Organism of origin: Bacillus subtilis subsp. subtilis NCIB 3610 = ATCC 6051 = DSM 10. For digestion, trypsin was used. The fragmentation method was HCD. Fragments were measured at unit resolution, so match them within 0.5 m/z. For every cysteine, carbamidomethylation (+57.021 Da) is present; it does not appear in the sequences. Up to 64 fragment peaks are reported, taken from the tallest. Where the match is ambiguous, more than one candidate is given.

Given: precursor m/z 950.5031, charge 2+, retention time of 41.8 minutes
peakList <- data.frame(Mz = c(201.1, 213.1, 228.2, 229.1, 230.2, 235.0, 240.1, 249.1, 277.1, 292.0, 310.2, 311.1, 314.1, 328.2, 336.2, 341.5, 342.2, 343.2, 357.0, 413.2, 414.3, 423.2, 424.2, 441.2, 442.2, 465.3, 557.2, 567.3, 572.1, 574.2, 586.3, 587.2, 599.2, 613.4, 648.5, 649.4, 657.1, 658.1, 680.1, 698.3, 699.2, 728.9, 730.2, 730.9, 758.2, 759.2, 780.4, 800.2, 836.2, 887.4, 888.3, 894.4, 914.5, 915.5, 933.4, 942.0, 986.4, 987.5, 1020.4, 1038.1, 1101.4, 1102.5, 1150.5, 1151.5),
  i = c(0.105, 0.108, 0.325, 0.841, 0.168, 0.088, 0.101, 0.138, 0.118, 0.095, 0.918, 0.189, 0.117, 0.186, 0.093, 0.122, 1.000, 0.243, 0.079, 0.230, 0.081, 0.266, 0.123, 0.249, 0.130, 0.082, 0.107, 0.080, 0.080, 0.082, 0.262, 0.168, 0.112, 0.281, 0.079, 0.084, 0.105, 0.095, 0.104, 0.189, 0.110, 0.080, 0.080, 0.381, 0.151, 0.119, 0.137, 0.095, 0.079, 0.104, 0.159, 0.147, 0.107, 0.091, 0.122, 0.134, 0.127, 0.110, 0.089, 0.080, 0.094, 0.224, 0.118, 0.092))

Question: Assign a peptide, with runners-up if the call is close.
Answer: IDIVKETDVETAYIYK, 0.99

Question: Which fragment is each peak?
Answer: a2 at 201.1 | b2 at 229.1 | y2-H2O at 292.0 | y2 at 310.2 | a3 at 314.1 | b3 at 342.2 | a4 at 413.2 | y3 or b4-H2O at 423.2 | b4 at 441.2 | y4 at 586.3 | b6 at 698.3 | b6 M+1 at 699.2 | y6 at 758.2 | y14++ at 836.2 | y7 at 887.4 | b8 at 914.5 | y8 at 986.4 | y9 at 1101.4

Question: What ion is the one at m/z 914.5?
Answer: mz=914.5; ion=b8; description=the first 8 residues (IDIVKETD), charge 1+

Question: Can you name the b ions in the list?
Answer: b2, b3, b4, b6 and b8.